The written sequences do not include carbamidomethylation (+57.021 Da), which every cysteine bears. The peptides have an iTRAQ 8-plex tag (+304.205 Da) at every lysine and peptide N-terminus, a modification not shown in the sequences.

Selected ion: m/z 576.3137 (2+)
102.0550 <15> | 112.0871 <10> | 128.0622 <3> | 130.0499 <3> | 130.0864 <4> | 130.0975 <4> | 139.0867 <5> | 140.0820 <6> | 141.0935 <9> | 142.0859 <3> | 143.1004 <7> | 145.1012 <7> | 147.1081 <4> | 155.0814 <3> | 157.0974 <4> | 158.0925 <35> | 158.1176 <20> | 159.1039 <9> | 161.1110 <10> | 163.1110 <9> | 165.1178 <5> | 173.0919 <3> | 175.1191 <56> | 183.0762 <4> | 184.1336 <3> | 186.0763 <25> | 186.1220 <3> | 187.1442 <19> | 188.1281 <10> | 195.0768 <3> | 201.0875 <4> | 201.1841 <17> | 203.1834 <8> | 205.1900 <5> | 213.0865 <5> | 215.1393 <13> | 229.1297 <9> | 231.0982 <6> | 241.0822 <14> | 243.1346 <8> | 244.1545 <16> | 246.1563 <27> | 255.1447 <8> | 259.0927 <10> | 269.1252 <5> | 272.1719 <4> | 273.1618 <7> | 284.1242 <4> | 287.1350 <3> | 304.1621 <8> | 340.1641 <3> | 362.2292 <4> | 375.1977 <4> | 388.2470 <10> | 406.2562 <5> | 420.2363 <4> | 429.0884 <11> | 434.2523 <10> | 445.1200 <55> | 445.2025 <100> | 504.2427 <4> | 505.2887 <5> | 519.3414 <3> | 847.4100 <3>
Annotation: {"102.0550": "imm E", "112.0871": "imm R-NH3", "158.0925": "y1-NH3", "175.1191": "y1", "229.1297": "y2-NH3", "246.1563": "y2", "375.1977": "y3", "406.2562": "b1", "504.2427": "y4", "519.3414": "b2"}
Possible sequences: {"TLEEEAR": "almost certain, 99%"}
Modifications: only the fixed ones; Precursor mass error: -0.7 ppm; Explained intensity: 24%; Observed mass: 1150.613 Da; Order not fixed by the main ion series: none

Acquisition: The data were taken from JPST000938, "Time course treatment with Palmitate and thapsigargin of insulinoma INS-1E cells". Species: Rattus rattus. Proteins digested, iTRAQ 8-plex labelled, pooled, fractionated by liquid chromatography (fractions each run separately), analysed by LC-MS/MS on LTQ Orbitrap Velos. Experimental condition: material: INS-1E insulinoma cells; strain: INS-1E. The proteins underwent trypsin digestion. Which instrument and fragmentation? LTQ Orbitrap Velos and HCD.